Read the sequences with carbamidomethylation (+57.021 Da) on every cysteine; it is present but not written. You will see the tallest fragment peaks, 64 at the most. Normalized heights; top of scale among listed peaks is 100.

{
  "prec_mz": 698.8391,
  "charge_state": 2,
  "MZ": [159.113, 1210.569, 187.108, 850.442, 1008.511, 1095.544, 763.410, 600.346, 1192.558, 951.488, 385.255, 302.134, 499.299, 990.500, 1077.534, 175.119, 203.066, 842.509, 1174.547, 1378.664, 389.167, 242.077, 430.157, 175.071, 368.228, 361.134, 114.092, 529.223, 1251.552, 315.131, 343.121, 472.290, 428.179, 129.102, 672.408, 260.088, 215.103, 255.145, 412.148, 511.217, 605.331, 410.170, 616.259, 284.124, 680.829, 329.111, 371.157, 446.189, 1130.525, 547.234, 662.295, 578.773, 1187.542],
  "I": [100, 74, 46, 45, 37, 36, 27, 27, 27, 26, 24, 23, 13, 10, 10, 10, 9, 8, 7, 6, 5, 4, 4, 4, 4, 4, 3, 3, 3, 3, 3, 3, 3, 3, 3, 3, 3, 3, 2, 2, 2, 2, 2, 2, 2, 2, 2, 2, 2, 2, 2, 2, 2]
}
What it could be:
  SVDSGTSYTNPIR - secure
Molecular formula: C58H93N17O23
Theoretical neutral mass: 1395.6630 Da
Mass error: +0.4 ppm
Share of listed intensity explained: 89%
Neutral mass: 1395.664 Da
What each peak is:
159.113  a2+
175.071  internal DS-CO
175.119  y1+
187.108  b2+
203.066  internal DS
215.103  internal VD
242.077  internal DSG-H2O
260.088  internal DSG
284.124  b3-H2O+
302.134  b3+
361.134  internal DSGT
368.228  y3-NH3+
371.157  b4-H2O+
385.255  y3+
389.167  b4+
428.179  b5-H2O+
446.189  b5+
499.299  y4+
529.223  b6-H2O+
547.234  b6+
600.346  y5+
616.259  b7-H2O+
763.410  y6+
850.442  y7+
951.488  y8+
990.500  y9-H2O+
1008.511  y9+
1077.534  y10-H2O+
1095.544  y10+
1192.558  y11-H2O+
1210.569  y11+

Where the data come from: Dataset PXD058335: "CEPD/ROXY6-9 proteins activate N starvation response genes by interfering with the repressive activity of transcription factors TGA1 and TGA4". Taxonomy: Arabidopsis thaliana. Experimental condition: strain: Col-0; material: root; treatment: biotin 150 µM, 1 h; extract: streptavidin pull-down of biotinylated proteins. Proteins were proteolysed with trypsin. Note that the instrument was Q Exactive HF. The software merged each recognised isotope cluster into one peak at charge 1.